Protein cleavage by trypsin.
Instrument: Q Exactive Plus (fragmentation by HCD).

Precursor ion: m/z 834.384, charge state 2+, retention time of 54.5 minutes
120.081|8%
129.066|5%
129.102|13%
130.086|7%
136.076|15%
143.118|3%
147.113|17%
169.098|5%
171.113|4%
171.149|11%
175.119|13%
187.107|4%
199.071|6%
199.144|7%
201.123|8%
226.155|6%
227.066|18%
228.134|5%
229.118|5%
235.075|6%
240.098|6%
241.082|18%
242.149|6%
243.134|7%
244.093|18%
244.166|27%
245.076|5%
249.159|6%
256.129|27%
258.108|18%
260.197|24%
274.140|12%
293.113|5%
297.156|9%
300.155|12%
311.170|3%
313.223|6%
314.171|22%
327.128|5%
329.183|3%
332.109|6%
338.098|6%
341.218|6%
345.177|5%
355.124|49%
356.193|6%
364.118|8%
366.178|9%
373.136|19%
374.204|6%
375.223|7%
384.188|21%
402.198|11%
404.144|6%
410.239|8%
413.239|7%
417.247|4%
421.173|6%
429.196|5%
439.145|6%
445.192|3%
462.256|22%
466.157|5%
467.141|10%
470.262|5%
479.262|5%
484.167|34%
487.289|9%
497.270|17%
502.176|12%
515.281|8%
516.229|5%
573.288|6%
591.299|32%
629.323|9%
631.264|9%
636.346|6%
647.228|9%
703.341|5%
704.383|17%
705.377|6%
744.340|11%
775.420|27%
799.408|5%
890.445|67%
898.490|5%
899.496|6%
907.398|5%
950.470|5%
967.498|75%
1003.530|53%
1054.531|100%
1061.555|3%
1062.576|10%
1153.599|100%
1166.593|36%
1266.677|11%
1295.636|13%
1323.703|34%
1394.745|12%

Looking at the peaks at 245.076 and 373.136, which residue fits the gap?
That is a gap of 128.060, so it matches glutamine (Q) (residue mass 128.059).

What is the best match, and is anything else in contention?
EDQEYIDAIESDIK - 99%

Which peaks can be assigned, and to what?
147.113 is y1 | 260.197 is y2 | 375.223 is y3 | 462.256 is y4 | 591.299 is y5 | 704.383 is y6 | 775.420 is y7 | 890.445 is y8 | 1003.530 is y9 | 1166.593 is y10 | 1295.636 is y11 | 245.076 is b2 | 373.136 is b3 | 502.176 is b4 | 129.102 is y1-H2O | 130.086 is y1-NH3 | 573.288 is y5-H2O | 703.341 is y12-H2O++ | 227.066 is b2-H2O | 355.124 is b3-H2O | 484.167 is b4-H2O | 647.228 is b5-H2O | 300.155 is IDA internal | 314.171 is AIE internal | 332.109 is ESD internal | 413.239 is IDAI internal | 421.173 is QEY internal | 429.196 is DAIE internal | 445.192 is IESD internal | 136.076 is imm. Y
Likely interfering peptide: SSVAGIVSPAYSNFIR, 2+, precursor 834.44. Ions: 175.119 is y1 | 274.140 is b3 | 345.177 is b4 | 402.198 is b5 | 515.281 is b6 | 636.346 is y5 | 799.408 is y6 | 967.498 is y8 | 1054.531 is y9 | 1153.599 is y10 | 1266.677 is y11 | 1323.703 is y12 | 1394.745 is y13